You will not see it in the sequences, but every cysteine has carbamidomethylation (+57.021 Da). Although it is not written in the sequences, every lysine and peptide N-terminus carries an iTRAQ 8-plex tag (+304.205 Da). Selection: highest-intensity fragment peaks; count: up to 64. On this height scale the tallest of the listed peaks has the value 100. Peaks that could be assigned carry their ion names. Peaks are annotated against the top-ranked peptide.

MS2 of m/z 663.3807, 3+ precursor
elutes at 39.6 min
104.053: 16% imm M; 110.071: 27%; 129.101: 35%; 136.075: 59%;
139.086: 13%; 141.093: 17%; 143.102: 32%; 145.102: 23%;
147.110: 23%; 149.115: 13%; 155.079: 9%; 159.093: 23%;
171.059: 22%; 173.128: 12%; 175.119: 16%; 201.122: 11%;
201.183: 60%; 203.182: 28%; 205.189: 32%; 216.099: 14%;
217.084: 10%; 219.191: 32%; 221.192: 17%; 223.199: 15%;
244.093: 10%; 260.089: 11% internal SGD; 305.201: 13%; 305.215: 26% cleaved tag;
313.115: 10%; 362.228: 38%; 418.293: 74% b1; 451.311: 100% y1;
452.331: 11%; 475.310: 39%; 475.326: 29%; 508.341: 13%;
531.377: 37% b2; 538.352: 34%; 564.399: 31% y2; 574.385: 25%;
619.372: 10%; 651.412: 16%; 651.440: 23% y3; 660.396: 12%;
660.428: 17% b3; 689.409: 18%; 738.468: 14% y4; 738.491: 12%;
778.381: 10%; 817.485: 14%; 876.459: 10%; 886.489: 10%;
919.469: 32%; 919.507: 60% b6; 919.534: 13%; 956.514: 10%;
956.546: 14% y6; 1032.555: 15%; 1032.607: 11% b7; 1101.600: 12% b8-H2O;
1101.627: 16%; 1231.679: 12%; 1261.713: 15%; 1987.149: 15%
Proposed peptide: LLESGDLSMSSIK (0.90)
Modified residues: only the fixed ones
Monoisotopic mass: 1987.1121 Da
Precursor error: +4.1 ppm
Bonds covered: 9 of 12
Protein's organism: Felis catus
Precursor neutral mass: 1987.120 Da
Order taken from the database: S4-D6, S8-M9

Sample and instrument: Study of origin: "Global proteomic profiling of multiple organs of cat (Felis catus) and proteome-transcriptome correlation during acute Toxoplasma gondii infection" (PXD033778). Species: Felis catus. Conditions of this sample: time: 7 days post-infection. Protein cleavage by trypsin. Data acquired on TripleTOF 5600.